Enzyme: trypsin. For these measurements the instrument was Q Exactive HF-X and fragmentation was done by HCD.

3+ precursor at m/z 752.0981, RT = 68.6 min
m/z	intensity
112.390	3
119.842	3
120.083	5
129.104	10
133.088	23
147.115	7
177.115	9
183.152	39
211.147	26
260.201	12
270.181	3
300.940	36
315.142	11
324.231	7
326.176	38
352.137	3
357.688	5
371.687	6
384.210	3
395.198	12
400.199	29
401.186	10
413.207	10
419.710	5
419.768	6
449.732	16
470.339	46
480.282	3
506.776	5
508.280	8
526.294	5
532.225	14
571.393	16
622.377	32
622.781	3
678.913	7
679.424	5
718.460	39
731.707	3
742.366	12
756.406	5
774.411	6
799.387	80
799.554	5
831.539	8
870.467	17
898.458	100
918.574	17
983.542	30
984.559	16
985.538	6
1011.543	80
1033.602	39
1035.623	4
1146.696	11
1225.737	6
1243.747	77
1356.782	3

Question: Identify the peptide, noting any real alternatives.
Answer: REDMPIGVLPIDSIFTPILK (99%)

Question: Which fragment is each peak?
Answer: 898.458 b8, 799.387 b7, 1011.543 b9, 1243.747 y11, 470.339 y4, 1033.602 y9, 183.152 int(PI-28), 718.460 y6, 326.176 int(PID), 622.377 y11^2+, 983.542 a9, 400.199 b7^2+, 211.147 int(PI), 918.574 y8, 870.467 a8, 449.732 b8^2+, 571.393 y5, 532.225 b4, 260.201 y2, 742.366 b6, 1146.696 y10, 315.142 b5^2+, 129.104 y1-18, 401.186 b3, 413.207 int(PIDS), 831.539 y7, 678.913 y12^2+, 324.231 int(LPI), 147.115 y1, 1225.737 y11-18, 371.687 b6^2+, 526.294 int(PIDSI), 120.083 immonium F

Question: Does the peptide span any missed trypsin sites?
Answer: Cleavage did not occur after R1; the total is 1.

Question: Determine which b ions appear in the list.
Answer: b3, b4, b5, b6, b7, b8 and b9.